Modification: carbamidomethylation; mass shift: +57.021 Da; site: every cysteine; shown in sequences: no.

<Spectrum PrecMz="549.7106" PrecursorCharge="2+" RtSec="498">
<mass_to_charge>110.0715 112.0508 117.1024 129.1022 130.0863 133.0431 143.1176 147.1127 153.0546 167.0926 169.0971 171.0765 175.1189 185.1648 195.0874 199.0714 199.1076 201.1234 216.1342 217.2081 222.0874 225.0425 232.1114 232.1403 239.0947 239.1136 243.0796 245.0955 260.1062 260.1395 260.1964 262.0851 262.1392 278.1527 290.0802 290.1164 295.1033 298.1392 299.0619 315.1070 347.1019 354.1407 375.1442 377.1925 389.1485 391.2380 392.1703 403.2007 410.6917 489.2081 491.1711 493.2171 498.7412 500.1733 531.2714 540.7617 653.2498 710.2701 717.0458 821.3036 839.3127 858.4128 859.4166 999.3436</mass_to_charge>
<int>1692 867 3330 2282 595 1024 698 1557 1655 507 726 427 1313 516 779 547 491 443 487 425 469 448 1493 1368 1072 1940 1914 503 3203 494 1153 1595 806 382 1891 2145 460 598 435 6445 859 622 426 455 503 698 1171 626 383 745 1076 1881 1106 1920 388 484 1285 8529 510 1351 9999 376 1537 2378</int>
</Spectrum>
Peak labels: 133.0431 = imm(C(cam)) | 175.1189 = y1 | 232.1114 = a2 | 232.1403 = y2 | 260.1062 = b2 | 262.0851 = internal CT | 290.0802 = internal CE | 347.1019 = internal CEG | 375.1442 = y3-17 | 389.1485 = b3 | 392.1703 = y3 | 491.1711 = y8-18^2 | 493.2171 = y4 | 500.1733 = y8^2 | 653.2498 = y5 | 710.2701 = y6 | 821.3036 = y7-18 | 839.3127 = y7 | 999.3436 = y8
Putative peptide: VCEGCTCGR [confident, 99%]
Explained intensity: 49%
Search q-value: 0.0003
Protein match: Uncharacterized protein (A0A0F7SS99)
Organism: Phaffia rhodozyma
Precursor neutral mass: 1097.407 Da
Residues whose order the peaks leave open: none

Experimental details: Sample organism: Phaffia rhodozyma. Proteins were proteolysed with trypsin. Spectra were acquired by HCD fragmentation; the instrument was Q Exactive HF-X.